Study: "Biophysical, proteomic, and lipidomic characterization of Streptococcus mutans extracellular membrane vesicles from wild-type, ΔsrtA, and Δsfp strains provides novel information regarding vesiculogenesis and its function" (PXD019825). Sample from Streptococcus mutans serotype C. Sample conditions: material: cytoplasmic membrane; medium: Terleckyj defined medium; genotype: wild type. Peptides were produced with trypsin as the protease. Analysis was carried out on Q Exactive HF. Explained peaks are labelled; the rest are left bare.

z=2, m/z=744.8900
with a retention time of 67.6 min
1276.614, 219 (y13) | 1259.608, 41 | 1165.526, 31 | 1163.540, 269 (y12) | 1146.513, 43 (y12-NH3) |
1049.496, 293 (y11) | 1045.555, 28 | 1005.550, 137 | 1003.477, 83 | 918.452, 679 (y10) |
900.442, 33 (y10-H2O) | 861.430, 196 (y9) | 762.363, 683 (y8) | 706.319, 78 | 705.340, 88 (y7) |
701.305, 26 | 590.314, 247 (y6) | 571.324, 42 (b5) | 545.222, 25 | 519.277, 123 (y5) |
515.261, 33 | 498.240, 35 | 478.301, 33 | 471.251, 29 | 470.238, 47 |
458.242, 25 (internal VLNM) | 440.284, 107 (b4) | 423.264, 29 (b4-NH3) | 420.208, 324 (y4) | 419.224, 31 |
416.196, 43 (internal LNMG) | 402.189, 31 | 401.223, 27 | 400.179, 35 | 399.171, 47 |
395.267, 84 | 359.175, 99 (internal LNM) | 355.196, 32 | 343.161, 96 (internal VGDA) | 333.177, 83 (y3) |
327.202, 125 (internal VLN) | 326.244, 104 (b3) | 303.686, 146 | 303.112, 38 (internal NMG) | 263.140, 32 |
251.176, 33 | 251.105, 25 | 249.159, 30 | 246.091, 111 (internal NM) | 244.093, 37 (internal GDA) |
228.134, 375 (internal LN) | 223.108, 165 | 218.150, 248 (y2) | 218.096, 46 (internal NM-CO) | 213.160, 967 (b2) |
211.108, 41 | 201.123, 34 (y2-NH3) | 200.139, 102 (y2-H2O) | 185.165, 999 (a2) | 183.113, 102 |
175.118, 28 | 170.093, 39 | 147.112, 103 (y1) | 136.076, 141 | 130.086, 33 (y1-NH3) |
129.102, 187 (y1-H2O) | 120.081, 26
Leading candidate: IVLNMGVGDAVSN(deam)AK, 99%
Chemical formula: C63H109N17O22S
Monoisotopic mass: 1487.7654 Da
Precursor mass error: +0.0 ppm
Intensity explained: 81%
Cleavages seen: 13 of 14
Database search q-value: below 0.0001
Neutral mass: 1487.765 Da
Order not fixed by the main ion series: I1-V2